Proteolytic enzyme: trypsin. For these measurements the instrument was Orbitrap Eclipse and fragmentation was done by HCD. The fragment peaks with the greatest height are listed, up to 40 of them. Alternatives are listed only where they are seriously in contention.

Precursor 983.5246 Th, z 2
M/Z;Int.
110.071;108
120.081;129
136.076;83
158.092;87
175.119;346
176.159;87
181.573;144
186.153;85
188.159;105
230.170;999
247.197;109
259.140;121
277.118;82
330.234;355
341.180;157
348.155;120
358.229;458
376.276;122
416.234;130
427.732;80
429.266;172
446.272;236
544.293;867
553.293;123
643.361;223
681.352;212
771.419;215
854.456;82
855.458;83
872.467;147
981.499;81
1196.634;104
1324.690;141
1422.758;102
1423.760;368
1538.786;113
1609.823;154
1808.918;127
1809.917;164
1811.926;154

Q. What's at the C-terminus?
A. R (arginine).

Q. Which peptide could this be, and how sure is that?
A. [TMT6plex]-QADVQTLSTAFEAVTR - 99%

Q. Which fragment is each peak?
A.
* 120.08 = Imm-F
* 158.09 = y(1)-NH3
* 175.12 = y(1)
* 230.17 = intact tag
* 259.14 = y(2)-NH3
* 277.12 = internal FE
* 330.23 = a(1)
* 348.16 = internal AFE
* 358.23 = b(1)
* 429.27 = b(2)
* 446.27 = y(4)
* 544.29 = b(3)
* 643.36 = b(4)
* 771.42 = b(5)
* 854.46 = b(6)-H2O
* 855.46 = b(6)-H2O 13C
* 872.47 = b(6)
* 981.50 = y(9)
* 1422.76 = y(13)

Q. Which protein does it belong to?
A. Membrane-associated phosphatidylinositol transfer protein 1 (Pitpnm1, O35954), residues 450 to 465.

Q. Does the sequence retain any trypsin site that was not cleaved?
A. None present.

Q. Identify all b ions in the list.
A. b1, b2, b3, b4, b5 and b6.

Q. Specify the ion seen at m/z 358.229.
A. mz=358.229; ion=b(1); description=the first residue (Q), charge 1+